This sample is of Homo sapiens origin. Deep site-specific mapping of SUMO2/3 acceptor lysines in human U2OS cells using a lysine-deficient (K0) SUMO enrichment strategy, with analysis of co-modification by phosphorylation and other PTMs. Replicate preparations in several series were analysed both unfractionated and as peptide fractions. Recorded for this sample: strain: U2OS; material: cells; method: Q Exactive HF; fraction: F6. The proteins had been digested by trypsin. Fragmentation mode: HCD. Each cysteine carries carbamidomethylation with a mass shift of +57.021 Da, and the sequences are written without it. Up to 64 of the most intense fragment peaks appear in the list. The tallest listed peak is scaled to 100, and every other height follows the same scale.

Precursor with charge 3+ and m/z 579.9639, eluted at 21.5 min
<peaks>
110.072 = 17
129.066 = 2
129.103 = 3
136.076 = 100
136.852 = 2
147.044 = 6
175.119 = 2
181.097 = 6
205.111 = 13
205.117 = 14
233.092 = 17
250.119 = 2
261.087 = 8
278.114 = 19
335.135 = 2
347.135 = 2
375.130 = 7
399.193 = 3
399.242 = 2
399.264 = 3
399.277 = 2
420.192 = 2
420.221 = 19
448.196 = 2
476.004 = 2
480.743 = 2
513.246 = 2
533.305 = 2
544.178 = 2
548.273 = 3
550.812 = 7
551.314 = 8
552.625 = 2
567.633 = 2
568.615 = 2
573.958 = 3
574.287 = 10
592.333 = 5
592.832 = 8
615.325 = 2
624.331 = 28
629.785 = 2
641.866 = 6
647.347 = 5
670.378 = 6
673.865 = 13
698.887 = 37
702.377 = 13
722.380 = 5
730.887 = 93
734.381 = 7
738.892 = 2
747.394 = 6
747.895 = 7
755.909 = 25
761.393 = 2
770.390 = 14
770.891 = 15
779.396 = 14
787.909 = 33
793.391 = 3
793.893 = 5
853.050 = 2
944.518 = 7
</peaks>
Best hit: YNGGVM[Oxidation]RPLSNLSASR (99%)
Modified residues: oxidation on M6
Elemental formula: C72H120N24O24S
Precursor error: +4.1 ppm
Matched intensity: 73%
Source protein: Small conductance calcium-activated potassium channel protein 2 (KCNN2, Q9H2S1)
Residues: 6-21
Species: Homo sapiens
Neutral mass: 1736.870 Da
Residues whose order the peaks leave open: P8-L9, S13-S15
Fragment assignments:
<peaks>
110.072 = 17 (unassigned)
129.066 = 2 (unassigned)
129.103 = 3 (unassigned)
136.076 = 100 (imm Y)
136.852 = 2 (unassigned)
147.044 = 6 (unassigned)
175.119 = 2 (y1)
181.097 = 6 (unassigned)
205.111 = 13 (unassigned)
205.117 = 14 (unassigned)
233.092 = 17 (unassigned)
250.119 = 2 (a2)
261.087 = 8 (b2-NH3)
278.114 = 19 (b2)
335.135 = 2 (b3)
347.135 = 2 (unassigned)
375.130 = 7 (b4-NH3)
399.193 = 3 (unassigned)
399.242 = 2 (unassigned)
399.264 = 3 (unassigned)
399.277 = 2 (unassigned)
420.192 = 2 (unassigned)
420.221 = 19 (y4)
448.196 = 2 (unassigned)
476.004 = 2 (unassigned)
480.743 = 2 (unassigned)
513.246 = 2 (unassigned)
533.305 = 2 (y5)
544.178 = 2 (unassigned)
548.273 = 3 (unassigned)
550.812 = 7 (y10++)
551.314 = 8 (y10++ isotope)
552.625 = 2 (unassigned)
567.633 = 2 (unassigned)
568.615 = 2 (unassigned)
573.958 = 3 (precursor-H2O+++)
574.287 = 10 (precursor-NH3+++)
592.333 = 5 (y11-CH4SO++)
592.832 = 8 (unassigned)
615.325 = 2 (y11-H2O++)
624.331 = 28 (y11++)
629.785 = 2 (unassigned)
641.866 = 6 (y12-CH4SO++)
647.347 = 5 (y6)
670.378 = 6 (y13-CH4SO++)
673.865 = 13 (y12++)
698.887 = 37 (y14-CH4SO++)
702.377 = 13 (y13++)
722.380 = 5 (y14-NH3++)
730.887 = 93 (y14++)
734.381 = 7 (y7)
738.892 = 2 (unassigned)
747.394 = 6 (unassigned)
747.895 = 7 (unassigned)
755.909 = 25 (y15-CH4SO++)
761.393 = 2 (unassigned)
770.390 = 14 (unassigned)
770.891 = 15 (unassigned)
779.396 = 14 (y15-NH3++)
787.909 = 33 (y15++)
793.391 = 3 (unassigned)
793.893 = 5 (unassigned)
853.050 = 2 (unassigned)
944.518 = 7 (y9)
</peaks>